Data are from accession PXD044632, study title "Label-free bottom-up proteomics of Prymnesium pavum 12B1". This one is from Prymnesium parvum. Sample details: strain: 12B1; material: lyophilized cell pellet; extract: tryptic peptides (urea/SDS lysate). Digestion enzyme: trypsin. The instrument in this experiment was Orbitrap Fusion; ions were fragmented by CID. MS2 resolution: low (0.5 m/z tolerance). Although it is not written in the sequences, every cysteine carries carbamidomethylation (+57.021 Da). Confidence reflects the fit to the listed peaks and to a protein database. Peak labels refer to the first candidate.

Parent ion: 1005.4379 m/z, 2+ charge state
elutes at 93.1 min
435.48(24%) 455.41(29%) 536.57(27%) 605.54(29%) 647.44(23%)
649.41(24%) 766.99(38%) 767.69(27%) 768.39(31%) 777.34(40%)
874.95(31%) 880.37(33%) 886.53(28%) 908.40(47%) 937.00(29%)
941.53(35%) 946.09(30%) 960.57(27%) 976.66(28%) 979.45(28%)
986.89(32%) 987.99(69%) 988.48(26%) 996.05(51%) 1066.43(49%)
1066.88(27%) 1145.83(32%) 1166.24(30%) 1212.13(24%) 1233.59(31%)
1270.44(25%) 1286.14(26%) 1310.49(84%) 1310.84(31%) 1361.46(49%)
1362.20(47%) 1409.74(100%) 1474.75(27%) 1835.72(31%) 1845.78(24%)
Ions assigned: y5 = 649.41, y6 = 777.34, y7 = 908.40, y8 = 979.45, y9 = 1066.43, y11 = 1310.49, y12 = 1409.74, b12 = 1233.59, b13 = 1361.46, b14 = 1474.75, b17 = 1835.72, prec-H2O 2+ = 996.05
Potential peptides:
  DAEEGVVDESAMQLTMER: almost certain
Mods: none
Elemental formula: C80H132N22O34S2
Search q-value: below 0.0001
Protein match: Kinesin motor domain-containing protein (AB1Y20_009661, A0AB34K2N5)
Protein positions: 668-685
Observed mass: 2008.861 Da